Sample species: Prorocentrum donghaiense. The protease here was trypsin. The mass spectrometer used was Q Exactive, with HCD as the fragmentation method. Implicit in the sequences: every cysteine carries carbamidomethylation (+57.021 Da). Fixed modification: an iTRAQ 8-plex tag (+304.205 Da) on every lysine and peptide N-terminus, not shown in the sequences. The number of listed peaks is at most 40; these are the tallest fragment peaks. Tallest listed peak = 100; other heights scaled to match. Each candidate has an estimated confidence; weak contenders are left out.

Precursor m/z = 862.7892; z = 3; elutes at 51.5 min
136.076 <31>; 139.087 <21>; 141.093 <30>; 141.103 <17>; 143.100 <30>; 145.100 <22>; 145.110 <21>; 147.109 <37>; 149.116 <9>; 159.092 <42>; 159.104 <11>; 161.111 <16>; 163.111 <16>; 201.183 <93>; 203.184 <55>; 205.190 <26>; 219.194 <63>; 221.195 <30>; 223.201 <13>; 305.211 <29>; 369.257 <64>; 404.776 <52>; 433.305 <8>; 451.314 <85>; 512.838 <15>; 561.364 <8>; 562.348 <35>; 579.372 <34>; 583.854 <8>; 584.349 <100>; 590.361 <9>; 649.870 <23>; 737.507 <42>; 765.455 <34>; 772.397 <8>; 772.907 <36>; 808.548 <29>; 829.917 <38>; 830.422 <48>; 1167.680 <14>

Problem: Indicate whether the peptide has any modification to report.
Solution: Nope.

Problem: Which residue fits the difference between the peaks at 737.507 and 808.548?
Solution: The gap comes to 71.041. The residue that fits is alanine (A), residue mass 71.037.

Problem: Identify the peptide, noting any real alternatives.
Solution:
* KAPFDMMDNYWQK (99%)

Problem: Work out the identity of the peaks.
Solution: 136.076 (imm(Y)) | 159.092 (imm(W)) | 305.211 (cleaved tag) | 369.257 (b1 2+) | 404.776 (b2 2+) | 433.305 (y1-H2O) | 451.314 (y1) | 561.364 (y2-H2O) | 562.348 (y2-NH3) | 579.372 (y2) | 584.349 (b5 2+) | 649.870 (b6 2+) | 737.507 (b1) | 765.455 (y3) | 772.907 (b8 2+) | 808.548 (b2) | 829.917 (b9 2+) | 830.422 (b9 2+ isotope) | 1167.680 (b5)

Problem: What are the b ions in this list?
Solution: b1, b2, b5, b6, b8 and b9.